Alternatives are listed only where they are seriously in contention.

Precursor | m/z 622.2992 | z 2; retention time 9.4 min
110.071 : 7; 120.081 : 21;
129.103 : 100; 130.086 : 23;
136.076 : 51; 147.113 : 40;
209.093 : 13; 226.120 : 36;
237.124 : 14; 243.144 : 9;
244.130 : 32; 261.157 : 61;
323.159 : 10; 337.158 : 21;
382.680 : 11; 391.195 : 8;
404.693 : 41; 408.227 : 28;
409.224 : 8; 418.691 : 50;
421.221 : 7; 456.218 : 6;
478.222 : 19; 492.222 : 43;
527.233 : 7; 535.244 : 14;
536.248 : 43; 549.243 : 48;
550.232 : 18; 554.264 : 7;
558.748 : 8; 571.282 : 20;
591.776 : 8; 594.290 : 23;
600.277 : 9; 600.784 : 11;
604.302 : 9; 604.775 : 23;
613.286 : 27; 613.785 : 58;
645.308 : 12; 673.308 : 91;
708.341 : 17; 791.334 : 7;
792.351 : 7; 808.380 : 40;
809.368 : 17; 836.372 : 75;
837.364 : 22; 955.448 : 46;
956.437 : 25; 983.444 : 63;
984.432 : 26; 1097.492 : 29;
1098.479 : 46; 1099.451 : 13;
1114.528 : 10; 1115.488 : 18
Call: TYRDHYFNK
ID confidence: 0.99
Modifications: none | Share of listed intensity explained: 69% | Backbone bonds with an ion: 6 of 8 | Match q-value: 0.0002 | Protein match: Ribosomal RNA large subunit methyltransferase E (rlmE, A0A4P6HZT8) | Location: 3-11 | Neutral mass: 1242.584 Da | Stretches of unproven order: T1-R3
Peak assignments: y1 = 147.113, y2 = 261.157, y3 = 408.227, y4 = 571.282, y5 = 708.341, b3 = 421.221, b4 = 536.248, b5 = 673.308, b5^2 = 337.158, b6 = 836.372, b6^2 = 418.691, b7 = 983.444, b7^2 = 492.222, b8 = 1097.492, b8^2 = 549.243, y1-H2O = 129.103, y1-NH3 = 130.086, y2-H2O = 243.144, y2-NH3 = 244.130, y3-NH3 = 391.195, y4-NH3 = 554.264, a2 = 237.124, a6 = 808.380, a7 = 955.448, prec-H2O^2 = 613.286, prec-NH3^2 = 613.785, immonium H = 110.071, immonium F = 120.081, immonium Y = 136.076

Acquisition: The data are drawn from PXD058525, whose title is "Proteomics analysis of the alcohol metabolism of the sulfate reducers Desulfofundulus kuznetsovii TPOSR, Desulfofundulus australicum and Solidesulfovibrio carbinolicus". The sample: material: cells; genotype: wild type; treatment: electron donor: ethanol; dose: 20 mM; medium: sulfate basal medium with cobalt and vitamin B12; time: mid-exponential phase. Enzyme: trypsin. Acquired on Orbitrap Exploris 480 with HCD.